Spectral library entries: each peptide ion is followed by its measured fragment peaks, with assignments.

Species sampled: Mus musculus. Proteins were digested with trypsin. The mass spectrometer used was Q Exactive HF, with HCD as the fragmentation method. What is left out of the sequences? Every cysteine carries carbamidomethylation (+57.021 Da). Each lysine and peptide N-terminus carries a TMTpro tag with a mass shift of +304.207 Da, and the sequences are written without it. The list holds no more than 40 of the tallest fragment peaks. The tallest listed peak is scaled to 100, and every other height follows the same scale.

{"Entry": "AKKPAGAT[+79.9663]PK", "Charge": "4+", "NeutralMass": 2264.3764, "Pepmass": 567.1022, "ms2": [[548.373, 100, "y2"], [230.170, 47], [305.215, 36, "whole tag"], [451.320, 29, "y1"], [388.288, 28], [540.686, 28], [671.768, 23], [733.465, 20], [930.088, 15], [212.408, 15], [927.558, 14, "y7-H3PO4"], [543.873, 14], [732.966, 13], [394.254, 13], [928.088, 12], [451.773, 12], [677.772, 12], [549.355, 12], [1311.802, 12], [671.101, 11], [932.620, 11], [732.466, 11], [233.180, 10], [552.369, 10], [1705.052, 10], [175.119, 10], [453.307, 10], [376.253, 9, "b1"], [677.439, 9], [939.095, 8], [631.410, 8, "y3-H3PO4"], [542.607, 8, "precursor-H3PO4++++"], [547.364, 7], [881.470, 7], [500.281, 7], [173.150, 7], [730.455, 7], [1307.804, 7], [274.690, 7, "y2++"], [392.255, 7]]}
Confidence in the match: confident, 99%

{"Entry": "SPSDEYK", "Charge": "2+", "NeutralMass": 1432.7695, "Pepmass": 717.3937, "ms2": [[392.247, 100, "b1"], [451.320, 93, "y1"], [305.214, 69, "whole tag"], [230.170, 50], [691.360, 48, "b4"], [1042.538, 43, "y6"], [364.252, 39, "a1"], [175.119, 38], [152.057, 35], [136.062, 33], [388.288, 32], [743.427, 31, "y3"], [614.384, 29, "y2"], [1279.660, 23], [233.181, 22], [323.225, 21], [212.711, 21], [1273.642, 19], [820.401, 19, "b5"], [1278.658, 18], [304.162, 15], [1277.656, 14], [136.076, 14, "Y immonium"], [1276.654, 13], [362.236, 11], [232.177, 11], [374.236, 11], [248.194, 11], [544.342, 11], [158.092, 10], [725.418, 9, "y3-H2O"], [983.464, 9, "b6"], [300.119, 9, "internal-PSD"], [858.455, 9, "y4"], [173.150, 9], [548.374, 8], [576.332, 8, "b3"], [418.299, 8], [322.241, 7], [312.049, 7]]}
Confidence in the match: confident, 99%